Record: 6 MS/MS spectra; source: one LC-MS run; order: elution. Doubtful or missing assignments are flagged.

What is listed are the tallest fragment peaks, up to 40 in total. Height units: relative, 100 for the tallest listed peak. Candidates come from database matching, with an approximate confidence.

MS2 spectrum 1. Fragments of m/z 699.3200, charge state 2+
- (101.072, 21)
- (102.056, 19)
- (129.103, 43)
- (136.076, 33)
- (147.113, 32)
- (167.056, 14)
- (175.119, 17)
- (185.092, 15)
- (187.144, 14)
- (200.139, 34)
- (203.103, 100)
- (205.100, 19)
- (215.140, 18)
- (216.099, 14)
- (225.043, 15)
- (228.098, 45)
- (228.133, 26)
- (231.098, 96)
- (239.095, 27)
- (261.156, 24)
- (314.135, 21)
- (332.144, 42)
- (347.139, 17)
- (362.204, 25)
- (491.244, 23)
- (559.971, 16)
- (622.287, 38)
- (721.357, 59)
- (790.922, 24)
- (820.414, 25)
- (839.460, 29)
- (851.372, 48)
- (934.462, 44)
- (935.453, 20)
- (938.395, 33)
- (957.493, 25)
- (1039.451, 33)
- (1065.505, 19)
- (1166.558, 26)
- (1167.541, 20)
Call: TETMNVVMETNK with an M+1 precursor (confidence 75%); TETMN(+0.98)VVMETNK (confidence 15%)
The 1 Da shift has two readings: isotope or deamidation.
Fragment matches (best match): 102.056 immonium E; 129.103 y1-H2O; 147.113 y1; 203.103 a2; 216.099 int(TN); 231.098 b2; 261.156 y2; 314.135 b3-H2O; 332.144 b3; 347.139 int(TMN); 362.204 y3; 491.244 y4; 622.287 y5; 721.357 y6; 820.414 y7; 934.462 y8; 1065.505 y9; 1166.558 y10

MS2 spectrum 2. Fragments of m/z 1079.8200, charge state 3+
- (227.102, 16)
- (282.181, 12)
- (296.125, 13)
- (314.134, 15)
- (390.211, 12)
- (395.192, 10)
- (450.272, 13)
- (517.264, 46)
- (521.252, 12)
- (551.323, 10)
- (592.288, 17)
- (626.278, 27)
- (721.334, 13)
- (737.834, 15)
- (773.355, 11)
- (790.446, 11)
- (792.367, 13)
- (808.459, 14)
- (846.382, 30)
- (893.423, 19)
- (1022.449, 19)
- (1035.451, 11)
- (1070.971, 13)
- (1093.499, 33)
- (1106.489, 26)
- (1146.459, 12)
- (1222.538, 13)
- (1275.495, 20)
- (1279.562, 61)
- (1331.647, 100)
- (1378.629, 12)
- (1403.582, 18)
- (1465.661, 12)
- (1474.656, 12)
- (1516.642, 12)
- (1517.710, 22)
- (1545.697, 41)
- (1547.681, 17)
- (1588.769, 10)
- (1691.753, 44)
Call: GQEEQPTHQAPAEAAPESVGEAETAEAMGSAR with an M+1 precursor (confidence 90%)
Fragment matches: 227.102 int(PE); 296.125 int(PES-H2O); 314.134 int(PES); 390.211 y4; 521.252 y5; 592.288 y6; 721.334 y7; 737.834 b14^2; 773.355 b15^2; 792.367 y8; 846.382 y17^2; 893.423 y9; 1035.451 b9; 1093.499 y11; 1106.489 b10; 1222.538 y12; 1279.562 y13; 1378.629 y14; 1465.661 y15; 1474.656 b14; 1517.710 a15; 1545.697 b15; 1691.753 y17

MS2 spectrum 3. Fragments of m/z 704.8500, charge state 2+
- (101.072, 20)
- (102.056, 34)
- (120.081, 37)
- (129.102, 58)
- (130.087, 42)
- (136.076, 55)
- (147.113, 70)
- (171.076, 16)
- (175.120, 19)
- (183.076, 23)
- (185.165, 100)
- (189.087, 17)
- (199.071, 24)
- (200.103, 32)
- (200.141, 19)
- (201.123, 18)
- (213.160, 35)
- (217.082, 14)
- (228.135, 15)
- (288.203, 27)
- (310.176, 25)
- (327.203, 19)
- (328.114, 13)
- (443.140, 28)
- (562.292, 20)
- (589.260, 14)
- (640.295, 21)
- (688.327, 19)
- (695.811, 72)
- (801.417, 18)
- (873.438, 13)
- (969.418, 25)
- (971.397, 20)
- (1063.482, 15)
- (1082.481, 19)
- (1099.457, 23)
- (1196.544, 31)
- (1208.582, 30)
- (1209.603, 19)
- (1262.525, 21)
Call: VINLN(+0.98)DNTFTEK (confidence 50%); VINLNDN(+0.98)TFTEK (confidence 40%)
The peaks do not settle the modification site.
Fragment matches (best match): 102.056 immonium E; 120.081 immonium F; 129.102 y1-H2O; 130.087 y1-NH3; 147.113 y1; 185.165 a2; 213.160 b2; 310.176 b3-NH3; 327.203 b3; 969.418 y8; 1196.544 y10

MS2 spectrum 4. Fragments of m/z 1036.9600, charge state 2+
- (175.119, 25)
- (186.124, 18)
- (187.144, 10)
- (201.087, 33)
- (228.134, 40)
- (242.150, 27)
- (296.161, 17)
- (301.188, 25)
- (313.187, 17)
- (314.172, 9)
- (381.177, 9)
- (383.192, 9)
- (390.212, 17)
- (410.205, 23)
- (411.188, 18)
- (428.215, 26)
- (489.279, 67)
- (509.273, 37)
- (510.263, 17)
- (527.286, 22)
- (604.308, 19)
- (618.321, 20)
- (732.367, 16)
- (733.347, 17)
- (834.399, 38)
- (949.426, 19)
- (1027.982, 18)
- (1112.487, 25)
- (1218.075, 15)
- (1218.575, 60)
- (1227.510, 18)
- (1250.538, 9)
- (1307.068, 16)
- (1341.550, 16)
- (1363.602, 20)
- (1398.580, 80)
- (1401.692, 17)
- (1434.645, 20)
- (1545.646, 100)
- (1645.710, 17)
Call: EALNVFGNDYDTEDGTGVR with an M+1 precursor (confidence 90%)
Fragment matches: 175.119 y1; 201.087 b2; 228.134 int(LN); 296.161 b3-H2O; 314.172 b3; 410.205 b4-H2O; 411.188 b4-NH3; 428.215 b4; 489.279 y5; 509.273 b5-H2O; 510.263 b5-NH3; 527.286 b5; 604.308 y6; 733.347 y7; 834.399 y8; 949.426 y9; 1112.487 y10; 1227.510 y11; 1341.550 y12; 1398.580 y13; 1545.646 y14

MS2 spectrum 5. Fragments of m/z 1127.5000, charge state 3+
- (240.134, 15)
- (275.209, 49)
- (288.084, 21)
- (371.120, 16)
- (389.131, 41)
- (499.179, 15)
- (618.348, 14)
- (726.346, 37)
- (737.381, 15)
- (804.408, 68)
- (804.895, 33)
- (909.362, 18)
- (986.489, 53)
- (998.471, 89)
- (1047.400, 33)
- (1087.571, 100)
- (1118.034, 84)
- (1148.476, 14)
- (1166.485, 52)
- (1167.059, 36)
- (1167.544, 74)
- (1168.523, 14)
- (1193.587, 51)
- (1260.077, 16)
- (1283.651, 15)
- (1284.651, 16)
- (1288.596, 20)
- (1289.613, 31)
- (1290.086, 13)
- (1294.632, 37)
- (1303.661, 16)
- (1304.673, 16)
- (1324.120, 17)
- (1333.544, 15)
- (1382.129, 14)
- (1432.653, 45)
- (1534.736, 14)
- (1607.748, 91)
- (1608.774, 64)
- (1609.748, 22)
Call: DGDTQTDAGGEPDSLGQQPTDTPYEWDLDKK with an M+1 precursor (confidence 90%)
Fragment matches: 275.209 y2; 288.084 b3; 371.120 b4-H2O; 389.131 b4; 499.179 b5-H2O; 618.348 y5; 1047.400 b11; 1167.059 y20^2; 1193.587 y9; 1260.077 y22^2; 1288.596 y23^2; 1294.632 y10; 1324.120 y24^2; 1607.748 y13

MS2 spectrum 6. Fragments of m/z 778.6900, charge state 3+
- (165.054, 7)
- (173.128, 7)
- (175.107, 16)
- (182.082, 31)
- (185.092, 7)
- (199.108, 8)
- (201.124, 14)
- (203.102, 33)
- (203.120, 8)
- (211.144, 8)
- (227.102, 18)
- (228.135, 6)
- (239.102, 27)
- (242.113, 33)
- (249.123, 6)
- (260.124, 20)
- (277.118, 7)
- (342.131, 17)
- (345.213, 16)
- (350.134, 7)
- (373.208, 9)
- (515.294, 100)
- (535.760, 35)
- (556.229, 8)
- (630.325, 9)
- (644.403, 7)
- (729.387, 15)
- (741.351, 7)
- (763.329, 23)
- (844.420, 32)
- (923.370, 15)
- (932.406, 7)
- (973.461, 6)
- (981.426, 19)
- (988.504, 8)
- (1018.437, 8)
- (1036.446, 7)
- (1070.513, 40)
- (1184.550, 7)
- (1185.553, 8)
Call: VTFSEDDEIIN(+0.98)PEDVDPSVGR (confidence 90%); VTFSEDDEIINPEDVDPSVGR with an M+1 precursor (confidence 10%)
The 1 Da shift has two readings: isotope or deamidation.
Fragment matches (best match): 173.128 a2; 185.092 int(PS); 199.108 int(PE-CO); 201.124 b2; 227.102 int(PE); 249.123 int(TF); 342.131 int(N(+0.98)PE); 515.294 y5; 535.760 y10^2; 556.229 int(PEDVD); 630.325 y6; 729.387 y7; 844.420 y8; 923.370 b8; 973.461 y9; 1018.437 b9-H2O; 1036.446 b9; 1070.513 y10; 1185.553 y11

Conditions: Sample species: Homo sapiens. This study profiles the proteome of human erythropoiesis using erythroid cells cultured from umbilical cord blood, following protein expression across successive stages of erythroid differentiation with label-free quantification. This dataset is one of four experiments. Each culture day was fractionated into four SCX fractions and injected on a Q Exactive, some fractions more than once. Sample conditions: material: erythroid cells differentiated from umbilical cord blood; fraction: SCX fraction 2; method: label-free, Q Exactive. Enzyme used for proteolysis: trypsin. These are HCD spectra.